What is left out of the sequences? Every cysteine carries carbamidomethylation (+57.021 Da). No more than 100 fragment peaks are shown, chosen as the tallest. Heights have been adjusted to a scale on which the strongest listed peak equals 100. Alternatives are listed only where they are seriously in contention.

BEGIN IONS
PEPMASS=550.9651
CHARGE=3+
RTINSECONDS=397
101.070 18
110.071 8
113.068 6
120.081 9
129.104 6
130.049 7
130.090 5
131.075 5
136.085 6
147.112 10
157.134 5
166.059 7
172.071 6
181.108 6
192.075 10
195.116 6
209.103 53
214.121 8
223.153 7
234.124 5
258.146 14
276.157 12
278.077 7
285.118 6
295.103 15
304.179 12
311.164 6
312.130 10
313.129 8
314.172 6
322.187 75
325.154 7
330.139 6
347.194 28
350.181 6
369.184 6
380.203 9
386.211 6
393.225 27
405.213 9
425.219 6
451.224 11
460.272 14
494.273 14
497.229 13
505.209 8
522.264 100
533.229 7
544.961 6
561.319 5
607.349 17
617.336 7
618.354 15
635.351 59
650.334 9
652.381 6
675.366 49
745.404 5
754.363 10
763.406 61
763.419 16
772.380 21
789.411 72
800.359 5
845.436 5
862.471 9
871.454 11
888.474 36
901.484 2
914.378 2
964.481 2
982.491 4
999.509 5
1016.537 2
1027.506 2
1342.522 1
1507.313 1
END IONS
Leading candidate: AHLAEIQVNGGTIAEK
Probability: 99%
Molecular formula: C71H119N21O24
Calculated mass: 1649.8737 Da
Mass error: -0.1 ppm
Intensity explained: 72%
Annotated peaks:
147.11  y1
276.16  y2
347.19  y3
460.27  y4
561.32  y5
618.35  y6
675.37  y7
789.41  y8
888.47  y9
1016.54  y10
209.10  b2
322.19  b3
393.23  b4
522.26  b5
635.35  b6
763.41  b7
862.47  b8
129.10  y1-H2O
258.15  y2-H2O
772.38  y8-NH3
871.45  y9-NH3
999.51  y10-NH3
304.18  b3-H2O
617.34  b6-H2O
745.40  b7-H2O
845.44  b8-NH3
181.11  a2
494.27  a5
544.96  parent-H2O^3
172.07  int NG
314.17  int LAE
330.14  int NGGT
101.07  immonium Q
110.07  immonium H

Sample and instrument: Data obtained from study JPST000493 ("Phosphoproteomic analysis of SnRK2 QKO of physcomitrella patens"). Recorded for this sample: organism: Physcomitrella patens. The protease used was trypsin. Instrument: TripleTOF 5600.